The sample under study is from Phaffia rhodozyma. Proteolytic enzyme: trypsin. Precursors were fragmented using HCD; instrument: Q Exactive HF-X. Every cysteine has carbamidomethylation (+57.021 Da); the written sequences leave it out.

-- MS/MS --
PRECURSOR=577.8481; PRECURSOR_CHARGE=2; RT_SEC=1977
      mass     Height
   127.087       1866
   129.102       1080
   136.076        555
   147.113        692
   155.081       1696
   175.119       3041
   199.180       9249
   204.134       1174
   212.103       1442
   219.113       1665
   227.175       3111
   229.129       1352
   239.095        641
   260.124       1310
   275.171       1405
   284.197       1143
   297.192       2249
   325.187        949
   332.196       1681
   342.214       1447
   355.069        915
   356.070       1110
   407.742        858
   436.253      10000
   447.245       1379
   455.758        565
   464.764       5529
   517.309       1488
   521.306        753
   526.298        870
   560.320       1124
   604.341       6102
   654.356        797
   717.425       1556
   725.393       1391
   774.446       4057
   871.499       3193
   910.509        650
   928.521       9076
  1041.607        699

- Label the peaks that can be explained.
  * 127.09 = internal-GP-CO
* 129.10 = y1-H2O
* 147.11 = y1
* 155.08 = internal-GP
* 199.18 = a2
* 204.13 = y2
* 212.10 = internal-GPG
* 227.18 = b2
* 275.17 = y3
* 284.20 = b3
* 325.19 = internal-LGPG
* 436.25 = y8^2+
* 455.76 = y9-H2O^2+
* 464.76 = y9^2+
* 517.31 = y4
* 521.31 = y10^2+
* 604.34 = y5
* 717.43 = y6
* 774.45 = y7
* 871.50 = y8
* 910.51 = y9-H2O
* 928.52 = y9
* 1041.61 = y10

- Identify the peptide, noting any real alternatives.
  {"LLGPGLSK(gg)AGK": "high"}

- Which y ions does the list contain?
  y1, y2, y3, y4, y5, y6, y7, y8, y9 and y10.

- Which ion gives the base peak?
  m/z 436.253 corresponds to y8^2+, i.e. the last 8 residues (PGLSKAGK), charge 2+.

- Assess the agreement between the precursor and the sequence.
  Error in ppm: -0.2 (calculated m/z 577.8482).